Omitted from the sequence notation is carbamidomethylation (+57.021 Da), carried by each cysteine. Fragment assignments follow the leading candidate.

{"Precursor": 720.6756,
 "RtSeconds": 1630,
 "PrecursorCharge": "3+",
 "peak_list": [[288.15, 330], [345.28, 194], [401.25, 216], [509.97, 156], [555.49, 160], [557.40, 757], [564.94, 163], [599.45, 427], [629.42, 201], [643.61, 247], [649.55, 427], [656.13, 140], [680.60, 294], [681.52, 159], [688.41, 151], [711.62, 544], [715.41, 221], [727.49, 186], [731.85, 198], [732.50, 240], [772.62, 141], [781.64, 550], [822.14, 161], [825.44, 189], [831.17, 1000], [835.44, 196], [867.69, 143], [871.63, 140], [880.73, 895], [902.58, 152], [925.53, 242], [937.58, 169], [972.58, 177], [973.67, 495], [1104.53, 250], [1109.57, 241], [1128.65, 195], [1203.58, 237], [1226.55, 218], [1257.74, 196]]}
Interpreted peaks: y3 +GIR (345.28), y5 +PD (557.40), y7 +YD (835.44), y8 +H (972.58), y9 +H (1109.57), y9++ (555.49), y12++ +THD (731.85), y13++ +V (781.64), y14++ +V (831.17), y15++ +V (880.73), b3 +DGD (288.15), b4 +I (401.25), b6 +VV (599.45), y13-H2O++ (772.62), y14-H2O++ (822.14), y15-H2O++ (871.63)
Proposed sequence: DGDIVVVTHDHHYDPDGIR
ID confidence: almost certain, 99%
Modifications: none; Calculated monoisotopic mass: 2159.0032 Da; Mass error: +0.8 ppm; Explained intensity: 51%; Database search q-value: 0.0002; Observed mass: 2159.005 Da; Residues whose order the peaks leave open: D1-D3, T8-D10, Y13-D14, P15-D16, G17-R19

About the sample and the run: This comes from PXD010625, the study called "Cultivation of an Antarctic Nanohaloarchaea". Sample details: run type: fraction series; organism: Candidatus Nanohaloarchaeum antarcticus with Halorubrum lacusprofundi (enrichment co-culture); material: cells (whole cell protein extract); extract: SDS-PAGE gel slice, in-gel trypsin digest; fraction: gel slice below 52 kDa. Protein digestion was performed with trypsin. Spectrometer: Orbitrap Fusion Lumos. Fragment masses are of low resolution, good to about 0.5 m/z.